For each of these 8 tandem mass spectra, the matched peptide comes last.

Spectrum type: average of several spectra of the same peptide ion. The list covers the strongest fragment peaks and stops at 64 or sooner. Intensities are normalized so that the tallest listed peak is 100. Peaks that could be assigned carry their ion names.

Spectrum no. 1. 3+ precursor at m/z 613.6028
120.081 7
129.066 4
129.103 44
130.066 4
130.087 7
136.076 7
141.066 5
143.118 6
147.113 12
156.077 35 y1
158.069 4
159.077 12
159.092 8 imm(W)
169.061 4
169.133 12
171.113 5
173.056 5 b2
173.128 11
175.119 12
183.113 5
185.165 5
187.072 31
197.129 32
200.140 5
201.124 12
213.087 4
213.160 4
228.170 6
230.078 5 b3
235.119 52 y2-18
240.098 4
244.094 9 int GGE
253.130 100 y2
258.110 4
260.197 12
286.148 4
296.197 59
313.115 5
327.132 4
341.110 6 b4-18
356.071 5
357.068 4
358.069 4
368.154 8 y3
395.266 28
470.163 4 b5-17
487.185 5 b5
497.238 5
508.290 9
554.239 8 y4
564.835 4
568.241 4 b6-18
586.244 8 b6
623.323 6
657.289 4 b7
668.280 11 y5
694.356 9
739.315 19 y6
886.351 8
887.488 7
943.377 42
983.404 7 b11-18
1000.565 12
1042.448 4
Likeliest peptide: GDGEQVAGGETVANWDPH, very high, 99%
Modifications: none
Monoisotopic mass: 1837.7867 Da
From protein: DNA-directed RNA polymerase subunit beta' (rpoC, P0A8T7)
Location: 1006-1023
Species: Escherichia coli

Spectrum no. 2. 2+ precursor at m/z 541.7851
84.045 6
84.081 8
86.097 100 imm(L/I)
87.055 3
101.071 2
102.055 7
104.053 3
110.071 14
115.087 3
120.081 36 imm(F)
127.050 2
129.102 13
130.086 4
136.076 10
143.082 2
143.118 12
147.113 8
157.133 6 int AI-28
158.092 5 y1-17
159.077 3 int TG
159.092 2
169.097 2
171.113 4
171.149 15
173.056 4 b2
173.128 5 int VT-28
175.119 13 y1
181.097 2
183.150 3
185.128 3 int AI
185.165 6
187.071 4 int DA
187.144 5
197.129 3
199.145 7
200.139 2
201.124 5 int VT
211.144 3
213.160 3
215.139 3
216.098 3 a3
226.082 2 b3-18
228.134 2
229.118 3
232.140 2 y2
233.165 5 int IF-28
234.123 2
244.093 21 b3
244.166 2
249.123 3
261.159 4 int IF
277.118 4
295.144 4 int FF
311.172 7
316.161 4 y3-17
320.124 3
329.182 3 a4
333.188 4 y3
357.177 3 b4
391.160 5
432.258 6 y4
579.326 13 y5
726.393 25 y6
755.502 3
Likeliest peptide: GDAIFFVTGR, very high, 99%
Modifications: none
Monoisotopic mass: 1081.5556 Da
From protein: Class B acid phosphatase (aphA, P0AE22)
Location: 130-139
Species: Escherichia coli

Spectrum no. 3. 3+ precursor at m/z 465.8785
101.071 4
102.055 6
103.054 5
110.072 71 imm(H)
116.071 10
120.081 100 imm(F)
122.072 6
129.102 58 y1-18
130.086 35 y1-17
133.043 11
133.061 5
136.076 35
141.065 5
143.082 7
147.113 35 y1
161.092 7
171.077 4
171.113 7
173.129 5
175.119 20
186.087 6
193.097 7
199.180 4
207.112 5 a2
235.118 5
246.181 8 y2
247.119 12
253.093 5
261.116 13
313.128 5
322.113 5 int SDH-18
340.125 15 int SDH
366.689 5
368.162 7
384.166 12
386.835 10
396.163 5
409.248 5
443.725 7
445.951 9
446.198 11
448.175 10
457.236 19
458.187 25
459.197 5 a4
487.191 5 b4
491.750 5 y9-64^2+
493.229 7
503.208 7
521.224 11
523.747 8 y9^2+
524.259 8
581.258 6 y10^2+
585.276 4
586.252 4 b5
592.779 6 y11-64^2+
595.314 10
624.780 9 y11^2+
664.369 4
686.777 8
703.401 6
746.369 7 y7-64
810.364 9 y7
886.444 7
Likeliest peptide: FSDHVSDNTM(+15.99)VK, very high, 99%
Modifications: oxidation on M10
Monoisotopic mass: 1394.6136 Da
From protein: ATP-dependent RNA helicase HrpA (hrpA, P43329)
Location: 160-171
Species: Escherichia coli

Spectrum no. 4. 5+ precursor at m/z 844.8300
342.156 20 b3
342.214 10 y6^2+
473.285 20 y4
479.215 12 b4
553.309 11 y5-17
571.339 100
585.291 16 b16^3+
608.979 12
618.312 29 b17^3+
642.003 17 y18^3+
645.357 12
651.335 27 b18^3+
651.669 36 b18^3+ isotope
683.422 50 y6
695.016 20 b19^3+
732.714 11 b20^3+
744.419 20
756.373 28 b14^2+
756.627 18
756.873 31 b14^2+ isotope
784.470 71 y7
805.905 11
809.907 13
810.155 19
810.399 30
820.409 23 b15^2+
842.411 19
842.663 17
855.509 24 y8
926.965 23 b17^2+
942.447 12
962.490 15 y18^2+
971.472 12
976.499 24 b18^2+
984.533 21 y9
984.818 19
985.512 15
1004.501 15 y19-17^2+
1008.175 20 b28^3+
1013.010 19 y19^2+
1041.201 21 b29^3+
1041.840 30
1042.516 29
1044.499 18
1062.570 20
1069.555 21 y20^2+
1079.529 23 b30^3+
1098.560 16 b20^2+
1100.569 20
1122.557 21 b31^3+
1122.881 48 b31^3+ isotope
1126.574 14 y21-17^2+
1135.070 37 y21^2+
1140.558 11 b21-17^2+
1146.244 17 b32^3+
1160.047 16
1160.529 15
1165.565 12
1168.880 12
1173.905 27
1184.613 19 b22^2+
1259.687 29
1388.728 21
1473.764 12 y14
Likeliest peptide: FGHHGGNHPVKDVEKNVVMITAQNHGFAVDEATLPANLR, very high, 99%
Modifications: none
Monoisotopic mass: 4219.1134 Da
From protein: Carbamoyl phosphate synthase small chain (carA, P0A6F1)
Location: 288-326
Species: Escherichia coli

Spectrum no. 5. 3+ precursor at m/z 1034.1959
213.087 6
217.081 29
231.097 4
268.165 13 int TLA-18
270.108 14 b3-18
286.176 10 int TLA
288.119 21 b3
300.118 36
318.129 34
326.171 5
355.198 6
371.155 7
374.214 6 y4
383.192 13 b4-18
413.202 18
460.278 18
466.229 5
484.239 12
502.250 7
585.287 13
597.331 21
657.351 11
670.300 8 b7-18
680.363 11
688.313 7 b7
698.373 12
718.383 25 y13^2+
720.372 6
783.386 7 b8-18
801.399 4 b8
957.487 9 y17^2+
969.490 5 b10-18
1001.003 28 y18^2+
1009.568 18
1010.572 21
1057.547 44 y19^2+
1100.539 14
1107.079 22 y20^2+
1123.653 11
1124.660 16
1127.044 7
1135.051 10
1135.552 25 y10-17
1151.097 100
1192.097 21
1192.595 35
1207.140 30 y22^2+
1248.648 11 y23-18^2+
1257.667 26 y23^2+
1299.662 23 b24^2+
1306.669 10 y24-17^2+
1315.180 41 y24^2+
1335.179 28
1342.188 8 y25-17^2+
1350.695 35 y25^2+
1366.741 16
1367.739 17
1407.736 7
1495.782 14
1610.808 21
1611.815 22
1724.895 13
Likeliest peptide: GETLADTISVISTYVDAIVMRHPQEGAAR, high, 90%
Modifications: none
Monoisotopic mass: 3099.5659 Da
From protein: Aspartate carbamoyltransferase catalytic subunit (pyrB, P0A786)
Location: 86-114
Species: Escherichia coli

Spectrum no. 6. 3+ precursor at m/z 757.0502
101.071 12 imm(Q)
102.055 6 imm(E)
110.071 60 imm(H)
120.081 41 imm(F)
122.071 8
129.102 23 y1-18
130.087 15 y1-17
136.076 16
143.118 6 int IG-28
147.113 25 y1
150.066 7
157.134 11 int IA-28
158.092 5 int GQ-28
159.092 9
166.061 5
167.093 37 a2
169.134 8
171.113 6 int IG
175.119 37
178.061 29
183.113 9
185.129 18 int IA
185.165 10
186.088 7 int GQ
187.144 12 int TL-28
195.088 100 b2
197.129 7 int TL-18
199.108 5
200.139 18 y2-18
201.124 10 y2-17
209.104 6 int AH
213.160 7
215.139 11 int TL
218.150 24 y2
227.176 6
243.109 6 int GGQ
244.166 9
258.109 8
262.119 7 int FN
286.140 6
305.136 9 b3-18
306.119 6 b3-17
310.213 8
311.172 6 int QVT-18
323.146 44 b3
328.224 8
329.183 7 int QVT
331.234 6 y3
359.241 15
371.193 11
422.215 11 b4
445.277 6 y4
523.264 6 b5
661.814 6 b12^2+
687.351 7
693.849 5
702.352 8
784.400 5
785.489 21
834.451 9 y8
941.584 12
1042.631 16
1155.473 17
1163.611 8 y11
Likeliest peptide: GHQVTLFDAHSEIGGQFNIAK, very high, 99%
Modifications: none
Monoisotopic mass: 2268.1287 Da
From protein: 2,4-dienoyl-CoA reductase [(2E)-enoyl-CoA-producing] (fadH, P42593)
Location: 397-417
Species: Escherichia coli

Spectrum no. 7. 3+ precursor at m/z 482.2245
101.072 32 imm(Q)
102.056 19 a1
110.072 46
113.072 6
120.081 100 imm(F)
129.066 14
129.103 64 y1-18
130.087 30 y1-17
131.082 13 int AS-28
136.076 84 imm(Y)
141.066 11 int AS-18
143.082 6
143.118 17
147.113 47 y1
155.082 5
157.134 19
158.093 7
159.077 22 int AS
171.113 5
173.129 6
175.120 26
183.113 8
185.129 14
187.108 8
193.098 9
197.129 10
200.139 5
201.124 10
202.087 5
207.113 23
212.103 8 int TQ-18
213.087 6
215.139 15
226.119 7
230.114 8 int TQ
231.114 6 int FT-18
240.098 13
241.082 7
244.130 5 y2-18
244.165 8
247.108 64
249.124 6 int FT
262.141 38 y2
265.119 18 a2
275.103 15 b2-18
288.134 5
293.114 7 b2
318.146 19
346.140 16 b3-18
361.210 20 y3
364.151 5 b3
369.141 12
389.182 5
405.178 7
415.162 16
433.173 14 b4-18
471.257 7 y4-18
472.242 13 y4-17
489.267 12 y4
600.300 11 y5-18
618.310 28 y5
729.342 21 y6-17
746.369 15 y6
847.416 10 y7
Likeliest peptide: EYASFTQEQVDK, very high, 99%
Modifications: none
Monoisotopic mass: 1443.6518 Da
From protein: Bifunctional aldehyde-alcohol dehydrogenase AdhE (adhE, P0A9Q7)
Location: 22-33
Species: Escherichia coli

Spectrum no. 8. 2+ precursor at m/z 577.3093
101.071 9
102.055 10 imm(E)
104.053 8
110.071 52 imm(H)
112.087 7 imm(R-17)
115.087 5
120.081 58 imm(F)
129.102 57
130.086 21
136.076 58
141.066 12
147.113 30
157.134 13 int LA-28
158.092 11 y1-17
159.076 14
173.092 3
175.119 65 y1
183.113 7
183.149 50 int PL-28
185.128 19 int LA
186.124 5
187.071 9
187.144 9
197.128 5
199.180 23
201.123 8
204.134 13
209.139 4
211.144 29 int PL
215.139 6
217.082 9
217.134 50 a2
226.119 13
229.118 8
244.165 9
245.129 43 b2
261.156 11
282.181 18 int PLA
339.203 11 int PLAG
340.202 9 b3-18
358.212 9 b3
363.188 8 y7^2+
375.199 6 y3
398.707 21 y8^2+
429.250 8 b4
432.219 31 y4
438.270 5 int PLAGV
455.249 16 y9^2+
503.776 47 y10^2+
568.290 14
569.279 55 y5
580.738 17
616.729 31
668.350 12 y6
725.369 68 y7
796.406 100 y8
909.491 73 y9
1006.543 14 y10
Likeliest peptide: FPLAGVHGAER, very high, 99%
Modifications: none
Monoisotopic mass: 1152.6040 Da
From protein: Trehalose-6-phosphate phosphatase (otsB, P31678)
Location: 76-86
Species: Escherichia coli

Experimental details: Sample origin: Escherichia coli. The data were collected using HCD fragmentation.